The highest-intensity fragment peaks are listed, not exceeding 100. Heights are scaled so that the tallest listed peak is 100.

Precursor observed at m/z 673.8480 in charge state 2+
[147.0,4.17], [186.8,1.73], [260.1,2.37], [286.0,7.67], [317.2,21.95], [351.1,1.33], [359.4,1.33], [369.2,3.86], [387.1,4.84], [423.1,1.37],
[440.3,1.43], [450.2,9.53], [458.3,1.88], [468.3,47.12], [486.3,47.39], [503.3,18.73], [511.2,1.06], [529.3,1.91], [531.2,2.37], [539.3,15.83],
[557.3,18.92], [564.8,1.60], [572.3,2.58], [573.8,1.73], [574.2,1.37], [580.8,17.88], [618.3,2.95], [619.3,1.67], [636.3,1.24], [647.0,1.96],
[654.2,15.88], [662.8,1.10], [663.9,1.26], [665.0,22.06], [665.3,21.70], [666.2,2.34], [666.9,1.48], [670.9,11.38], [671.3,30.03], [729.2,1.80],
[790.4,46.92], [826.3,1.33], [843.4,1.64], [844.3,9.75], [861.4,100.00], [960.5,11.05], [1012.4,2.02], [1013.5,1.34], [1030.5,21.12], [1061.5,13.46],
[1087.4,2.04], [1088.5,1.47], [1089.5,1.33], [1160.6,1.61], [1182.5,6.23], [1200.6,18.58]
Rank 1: GEVTVADGDWGLK
Confidence in the match: 99%
Monoisotopic mass: 1345.6514 Da
Matched intensity: 82%
Backbone bonds with an ion: 10 of 12
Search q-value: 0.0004
Taxon: Desulfococcus multivorans
Measured neutral mass: 1345.681 Da
Residues whose order the peaks leave open: G1-E2, D7-G8
Peak labels:
147.0 y1
260.1 y2
286.0 b3
317.2 y3
369.2 b4-H2O
387.1 b4
468.3 b5-H2O
486.3 b5
503.3 y4
531.2 y10 2+
539.3 b6-H2O
557.3 b6
580.8 y11 2+
618.3 y5
654.2 b7-H2O
665.0 prec-H2O 2+
790.4 y7
844.3 b9
861.4 y8
960.5 y9
1012.4 b10-H2O
1013.5 b10-H2O M+1
1030.5 b10
1061.5 y10
1087.4 b11
1088.5 b11 M+1
1182.5 b12-H2O
1200.6 b12

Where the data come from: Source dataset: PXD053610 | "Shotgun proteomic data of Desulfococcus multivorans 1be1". Sample organism: Desulfococcus multivorans DSM 2059. Digestion protease: trypsin. What were the spectra measured on? Bruker Daltonics amaZon series. The fragment scans are low resolution (about ±0.5 m/z).